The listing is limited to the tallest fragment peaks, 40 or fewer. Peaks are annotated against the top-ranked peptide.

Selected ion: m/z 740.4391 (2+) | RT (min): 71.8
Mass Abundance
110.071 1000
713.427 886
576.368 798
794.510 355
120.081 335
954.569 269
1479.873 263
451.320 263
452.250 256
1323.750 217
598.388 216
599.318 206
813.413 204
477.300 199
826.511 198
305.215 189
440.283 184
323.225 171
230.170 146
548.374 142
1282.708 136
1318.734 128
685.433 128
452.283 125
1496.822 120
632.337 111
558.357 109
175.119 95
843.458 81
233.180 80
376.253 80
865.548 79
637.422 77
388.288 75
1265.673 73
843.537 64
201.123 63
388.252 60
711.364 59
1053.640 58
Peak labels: no ion series assigned
Plausible peptides: unidentified

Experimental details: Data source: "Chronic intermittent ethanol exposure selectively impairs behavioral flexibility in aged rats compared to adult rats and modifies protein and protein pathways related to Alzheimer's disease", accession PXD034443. This one is from Rattus norvegicus. Experimental condition: material: hippocampus; time: young adult (8 weeks old at start); tmt mix: ethanol gavage and water gavage rats; fraction: 12. Enzyme: trypsin. Acquisition was done on Q Exactive HF.